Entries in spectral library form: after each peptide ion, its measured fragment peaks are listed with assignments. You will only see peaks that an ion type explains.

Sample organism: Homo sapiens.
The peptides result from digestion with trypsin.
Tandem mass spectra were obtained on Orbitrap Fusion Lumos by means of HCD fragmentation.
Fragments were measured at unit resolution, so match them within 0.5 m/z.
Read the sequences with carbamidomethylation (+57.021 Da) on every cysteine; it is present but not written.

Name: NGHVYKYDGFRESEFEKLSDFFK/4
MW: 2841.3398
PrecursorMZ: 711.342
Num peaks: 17
276.2 19 y(2)-H2O
294.2 51 y(2)
309.2 100 b(3)
408.1 22 b(4)
441.2 56 y(3)
556.3 23 y(4)
643.3 49 y(5)
644.3 24 y(5) iso1
756.4 41 y(6)
763.3 79 b(19)+++
841.8 21 b(14)++
884.4 30 y(7)
899.6 32 b(22)+++
915.4 19 b(15)++
979.9 50 b(16)++
1072.9 40 y(17)++
1136.7 20 y(18)++
Confidence: high

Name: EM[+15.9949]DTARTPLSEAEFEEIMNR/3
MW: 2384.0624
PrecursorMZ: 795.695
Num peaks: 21
175.0 33 y(1)
272.1 26 y(2)-NH3
277.1 39 b(2)
289.1 37 y(2)
420.1 100 y(3)
533.3 75 y(4)
534.1 24 y(4) iso1
624.1 22 b(11)++
662.5 39 y(5)
663.5 21 y(5) iso1
791.5 49 y(6)
938.5 91 y(7)
939.5 30 y(7) iso1
1067.6 33 y(8)
1068.5 23 y(8) iso1
1118.4 28 b(10)
1138.4 58 y(9)
1247.5 31 b(11)
1318.6 25 b(12)
1354.6 24 y(11)
1355.5 21 y(11) iso1
Confidence: high

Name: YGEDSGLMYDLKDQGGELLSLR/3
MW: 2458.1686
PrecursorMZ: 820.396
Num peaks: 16
157.0 29 y(1)-H2O
175.1 66 y(1)
193.0 42 a(2)
221.2 92 b(2)
350.2 30 b(3)
375.1 45 y(3)
665.3 61 y(12)++
844.5 55 y(8)
845.5 33 y(8) iso1
869.3 30 y(15)++
955.5 26 y(9)-NH3
972.5 45 y(9)
986.2 29 b(18)++
1087.5 100 y(10)
1088.5 68 y(10) iso1
1444.0 46 y(13)
Confidence: high